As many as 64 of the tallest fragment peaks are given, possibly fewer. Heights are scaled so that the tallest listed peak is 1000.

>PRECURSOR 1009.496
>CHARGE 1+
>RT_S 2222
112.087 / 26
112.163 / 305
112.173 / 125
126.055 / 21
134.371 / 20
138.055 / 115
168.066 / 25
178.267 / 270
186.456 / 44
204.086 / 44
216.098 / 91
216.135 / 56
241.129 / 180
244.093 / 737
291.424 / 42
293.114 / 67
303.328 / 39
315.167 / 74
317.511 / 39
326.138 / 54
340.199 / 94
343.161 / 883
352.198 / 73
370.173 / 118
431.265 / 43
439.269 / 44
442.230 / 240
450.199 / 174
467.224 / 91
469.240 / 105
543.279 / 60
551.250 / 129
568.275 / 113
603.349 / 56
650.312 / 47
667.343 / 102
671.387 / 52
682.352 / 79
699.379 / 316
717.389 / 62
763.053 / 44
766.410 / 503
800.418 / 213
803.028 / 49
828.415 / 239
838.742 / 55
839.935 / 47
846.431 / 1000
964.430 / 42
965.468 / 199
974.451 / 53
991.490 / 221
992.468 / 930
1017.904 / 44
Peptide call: NEVVTREY, 0.99
Modifications: none
Elemental formula: C43H68N12O16
Calculated mass: 1008.4876 Da
Bonds covered: 6 of 7
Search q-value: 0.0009
Source protein: Large ribosomal subunit protein eL31 (RPL31, P62899)
Residues: 18-25
Organism: Homo sapiens
Observed mass: 1008.489 Da
Fragment annotation: [(467.224, "y3"), (568.275, "y4"), (667.343, "y5"), (766.410, "y6"), (244.093, "b2"), (343.161, "b3"), (442.230, "b4"), (543.279, "b5"), (699.379, "b6"), (828.415, "b7"), (293.114, "y2-H2O"), (551.250, "y4-NH3"), (650.312, "y5-NH3"), (682.352, "b6-NH3"), (216.098, "a2"), (315.167, "a3"), (671.387, "a6"), (991.490, "parent-H2O"), (992.468, "parent-NH3"), (112.087, "R-NH3 immonium")]

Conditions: The material is from Homo sapiens. The study profiles HLA class I and class II (HLA-DR) ligandomes of primary acute myeloid leukemia tumor samples and two AML cell lines to look for endogenous neoantigens from recurrent shared mutations such as NPM1. Thirteen patient PBMC samples were each measured three times with complementary acquisition methods on an Orbitrap Elite, and the cell lines were measured on a Fusion Lumos. Experimental condition: clinical group: acute myeloid leukemia; extract: HLA-bound peptides (immunoprecipitation). Digestion protocol: none (no protease). Acquired with HCD fragmentation.